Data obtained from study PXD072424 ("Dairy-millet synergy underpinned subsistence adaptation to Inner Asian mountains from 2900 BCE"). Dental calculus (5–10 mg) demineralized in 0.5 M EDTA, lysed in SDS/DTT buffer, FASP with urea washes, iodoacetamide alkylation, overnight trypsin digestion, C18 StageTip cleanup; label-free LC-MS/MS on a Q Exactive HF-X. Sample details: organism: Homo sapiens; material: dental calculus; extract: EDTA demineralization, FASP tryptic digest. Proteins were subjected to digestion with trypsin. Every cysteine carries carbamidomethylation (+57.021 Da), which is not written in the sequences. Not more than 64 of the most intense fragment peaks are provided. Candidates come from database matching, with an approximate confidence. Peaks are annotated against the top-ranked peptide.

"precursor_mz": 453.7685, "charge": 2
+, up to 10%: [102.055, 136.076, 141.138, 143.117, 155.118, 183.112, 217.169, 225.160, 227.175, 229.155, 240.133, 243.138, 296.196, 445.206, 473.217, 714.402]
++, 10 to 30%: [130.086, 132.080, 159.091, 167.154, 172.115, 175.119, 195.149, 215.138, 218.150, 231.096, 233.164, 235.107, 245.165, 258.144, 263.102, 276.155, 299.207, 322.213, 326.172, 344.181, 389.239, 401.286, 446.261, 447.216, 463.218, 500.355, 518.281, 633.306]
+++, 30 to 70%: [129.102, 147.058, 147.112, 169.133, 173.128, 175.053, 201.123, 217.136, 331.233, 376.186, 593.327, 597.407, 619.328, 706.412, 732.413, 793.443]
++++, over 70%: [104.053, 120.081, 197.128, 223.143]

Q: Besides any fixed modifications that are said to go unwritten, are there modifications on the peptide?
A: No modification to report.

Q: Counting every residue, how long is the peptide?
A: 8 residues in total.

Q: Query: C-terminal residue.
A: K = lysine.

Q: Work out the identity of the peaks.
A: 147.112 (y1), 218.150 (y2), 331.233 (y3), 446.261 (y4), 593.327 (y5), 706.412 (y6), 793.443 (y7), 201.123 (b2), 129.102 (y1-H2O), 130.086 (y1-NH3), 183.112 (b2-H2O), 296.196 (b3-H2O), 173.128 (a2), 376.186 (int LFD), 463.218 (int SLFD), 120.081 (Imm-F)

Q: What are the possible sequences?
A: LSLFDIAK (prob. 99%)

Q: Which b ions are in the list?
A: b2.

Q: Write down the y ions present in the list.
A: y1, y2, y3, y4, y5, y6 and y7.

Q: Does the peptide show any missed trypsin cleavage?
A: No missed sites.